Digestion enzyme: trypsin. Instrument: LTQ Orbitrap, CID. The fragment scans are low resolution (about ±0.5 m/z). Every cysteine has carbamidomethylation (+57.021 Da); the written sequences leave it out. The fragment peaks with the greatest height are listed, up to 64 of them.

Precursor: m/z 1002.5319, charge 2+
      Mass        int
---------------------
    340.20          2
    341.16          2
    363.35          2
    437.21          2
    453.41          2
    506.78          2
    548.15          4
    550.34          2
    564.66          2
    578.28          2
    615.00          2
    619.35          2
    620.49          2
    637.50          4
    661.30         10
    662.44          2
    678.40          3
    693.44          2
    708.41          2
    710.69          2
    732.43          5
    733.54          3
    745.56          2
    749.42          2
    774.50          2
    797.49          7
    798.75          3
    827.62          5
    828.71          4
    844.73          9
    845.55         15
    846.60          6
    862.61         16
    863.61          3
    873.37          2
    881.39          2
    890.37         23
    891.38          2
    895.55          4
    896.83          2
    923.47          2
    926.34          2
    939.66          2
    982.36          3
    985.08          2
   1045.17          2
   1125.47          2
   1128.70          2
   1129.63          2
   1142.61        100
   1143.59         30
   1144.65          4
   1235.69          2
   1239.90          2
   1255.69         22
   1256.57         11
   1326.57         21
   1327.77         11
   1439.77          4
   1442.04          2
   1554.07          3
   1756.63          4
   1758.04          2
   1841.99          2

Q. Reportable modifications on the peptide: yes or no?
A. No reportable modification.

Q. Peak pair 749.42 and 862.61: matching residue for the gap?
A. Spacing 113.19 -> leucine or isoleucine (L/I), residue mass 113.08.

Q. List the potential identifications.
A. GPAPQNLAIPTFSFLSDTK
Estimated confidence: fairly confident
Other possibilities: GPAPQNLAIPTFSFISDTK - doubtful

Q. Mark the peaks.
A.
mz,ion
363.35,y3
548.15,b6-NH3
619.35,y11-H2O^2+
661.30,b7-NH3
662.44,b7-NH3 iso1
678.40,b7
732.43,b8-NH3
733.54,b8-NH3 iso1
749.42,b8
797.49,y7
844.73,b9-H2O
845.55,b9-NH3
846.60,b9-NH3 iso1
862.61,b9
863.61,b9 iso1
890.37,y16^2+
1142.61,y10
1143.59,y10 iso1
1255.69,y11
1256.57,y11 iso1
1326.57,y12
1327.77,y12 iso1
1439.77,y13